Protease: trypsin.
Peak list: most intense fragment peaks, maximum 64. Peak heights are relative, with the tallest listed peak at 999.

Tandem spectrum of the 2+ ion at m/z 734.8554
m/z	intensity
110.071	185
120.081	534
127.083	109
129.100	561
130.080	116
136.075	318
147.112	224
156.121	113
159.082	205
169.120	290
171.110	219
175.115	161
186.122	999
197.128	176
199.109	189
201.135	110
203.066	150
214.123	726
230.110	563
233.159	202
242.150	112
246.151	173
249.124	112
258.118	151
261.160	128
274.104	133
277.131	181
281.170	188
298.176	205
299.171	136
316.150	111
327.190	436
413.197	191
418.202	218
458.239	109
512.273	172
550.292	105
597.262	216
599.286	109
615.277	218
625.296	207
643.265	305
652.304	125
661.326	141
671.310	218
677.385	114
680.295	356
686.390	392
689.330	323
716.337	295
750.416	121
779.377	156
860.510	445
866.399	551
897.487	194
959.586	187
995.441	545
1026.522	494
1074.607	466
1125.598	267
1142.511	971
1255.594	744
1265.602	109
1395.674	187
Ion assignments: imm(F) 120.08 | a2 186.12 | b2 214.12 | int. ESV 316.15 | y3 418.20 | y5 680.30 | y6 779.38 | y7 866.40 | y8 995.44 | y9 1142.51 | y10 1255.59
Interpretation: NVLFESVFDENR (secure, 99%)
PTMs: none
Elemental formula: C65H97N17O22
Monoisotopic mass: 1467.6994 Da
Intensity explained: 34%
Backbone bonds with an ion: 7 of 11
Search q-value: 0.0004
Precursor neutral mass: 1467.696 Da